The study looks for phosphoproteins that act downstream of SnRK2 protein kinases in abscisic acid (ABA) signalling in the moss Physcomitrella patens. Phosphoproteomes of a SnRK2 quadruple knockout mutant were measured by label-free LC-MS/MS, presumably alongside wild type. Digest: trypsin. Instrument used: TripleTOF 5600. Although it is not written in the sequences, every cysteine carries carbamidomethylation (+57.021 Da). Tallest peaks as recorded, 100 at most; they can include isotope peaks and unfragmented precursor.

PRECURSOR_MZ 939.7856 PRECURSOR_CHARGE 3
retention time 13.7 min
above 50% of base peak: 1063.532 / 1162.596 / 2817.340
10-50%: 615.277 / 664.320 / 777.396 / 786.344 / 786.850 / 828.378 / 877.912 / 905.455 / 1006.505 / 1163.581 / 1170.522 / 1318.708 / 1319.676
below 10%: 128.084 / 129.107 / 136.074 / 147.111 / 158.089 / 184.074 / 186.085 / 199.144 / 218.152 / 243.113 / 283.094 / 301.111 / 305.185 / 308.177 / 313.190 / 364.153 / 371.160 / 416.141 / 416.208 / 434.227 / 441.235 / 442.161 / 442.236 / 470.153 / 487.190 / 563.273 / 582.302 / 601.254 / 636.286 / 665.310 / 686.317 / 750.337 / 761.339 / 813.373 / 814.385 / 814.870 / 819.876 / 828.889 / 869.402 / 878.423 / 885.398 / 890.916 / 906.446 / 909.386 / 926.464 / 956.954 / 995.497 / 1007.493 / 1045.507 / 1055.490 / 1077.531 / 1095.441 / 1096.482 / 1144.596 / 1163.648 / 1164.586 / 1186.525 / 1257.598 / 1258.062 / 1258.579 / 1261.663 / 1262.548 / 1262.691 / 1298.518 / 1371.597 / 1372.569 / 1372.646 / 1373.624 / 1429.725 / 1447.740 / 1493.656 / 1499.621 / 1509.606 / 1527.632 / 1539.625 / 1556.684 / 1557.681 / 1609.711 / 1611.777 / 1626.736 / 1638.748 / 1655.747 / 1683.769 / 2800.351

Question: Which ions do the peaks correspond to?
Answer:
* 147.111 = y1
* 158.089 = a2
* 186.085 = b2
* 199.144 = internal VV
* 218.152 = y2
* 301.111 = b3
* 305.185 = y3
* 313.190 = internal GVVG
* 416.141 = b4
* 416.208 = y4-H2O
* 434.227 = y4
* 441.235 = internal PTLE
* 470.153 = b5-NH3
* 563.273 = y5
* 615.277 = b6
* 664.320 = y6
* 686.317 = b13++
* 750.337 = b14++
* 777.396 = y7
* 813.373 = b8
* 819.876 = b16-NH3++
* 828.378 = b16++
* 869.402 = b17-NH3++
* 877.912 = b17++
* 905.455 = y8
* 926.464 = b9
* 956.954 = b19++
* 1006.505 = y9
* 1045.507 = y10-H2O
* 1055.490 = b10
* 1063.532 = y10
* 1077.531 = b21++
* 1144.596 = y11-H2O
* 1162.596 = y11
* 1170.522 = b11
* 1261.663 = y12
* 1318.708 = y13
* 1371.597 = b13
* 1429.725 = y14-NH3
* 1539.625 = b15-NH3
* 1556.684 = b15
* 1557.681 = b15 isotope
* 1638.748 = b16-NH3
* 1655.747 = b16
* 2817.340 = prec

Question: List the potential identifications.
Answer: NADDAKPTLEDSNQGVVGTQITEESAK
Confidence in the match: 99%

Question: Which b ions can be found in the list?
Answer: b2, b3, b4, b6, b8, b9, b10, b11, b13, b14, b15, b16, b17, b19 and b21.

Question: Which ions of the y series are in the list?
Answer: y1, y2, y3, y4, y5, y6, y7, y8, y9, y10, y11, y12 and y13.